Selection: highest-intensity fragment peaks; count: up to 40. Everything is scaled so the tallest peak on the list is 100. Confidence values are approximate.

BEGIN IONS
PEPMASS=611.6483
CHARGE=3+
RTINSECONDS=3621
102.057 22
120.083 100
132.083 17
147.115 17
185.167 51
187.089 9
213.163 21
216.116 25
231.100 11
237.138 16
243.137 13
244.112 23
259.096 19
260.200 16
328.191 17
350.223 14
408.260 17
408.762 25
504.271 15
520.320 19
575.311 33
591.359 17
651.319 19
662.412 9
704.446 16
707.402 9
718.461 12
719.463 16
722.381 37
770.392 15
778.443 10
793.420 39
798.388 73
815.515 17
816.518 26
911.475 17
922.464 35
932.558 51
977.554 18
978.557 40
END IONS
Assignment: VHIEN[Deamidated]GFIEAFADELK (0.95)
Molecular formula: C84H125N19O27 | Monoisotopic mass: 1831.8992 Da | Precursor error: +13.0 ppm | Matched intensity: 49% | Cleavages seen: 11 of 15 | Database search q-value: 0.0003 | Protein: UDP-N-acetylglucosamine 1-carboxyvinyltransferase (murA, A0AAW9JLJ6) | Protein positions: 140-155 | Organism: Carnobacterium maltaromaticum | Precursor neutral mass: 1831.923 Da
Matched peaks: 102.057 immonium E; 120.083 immonium F; 147.115 y1; 237.138 b2; 243.137 IE internal; 260.200 y2; 350.223 b3; 504.271 y4; 575.311 y5; 651.319 b6; 722.381 y6; 770.392 a7; 793.420 y7; 798.388 b7; 911.475 b8; 922.464 y8

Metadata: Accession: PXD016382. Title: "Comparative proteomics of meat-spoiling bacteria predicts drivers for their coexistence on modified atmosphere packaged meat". Recorded for this sample: material: bacterial cells; medium: meat simulation medium; time: exponential growth phase. The enzyme used for digestion was trypsin. Run on Q Exactive HF-X, fragmented with HCD.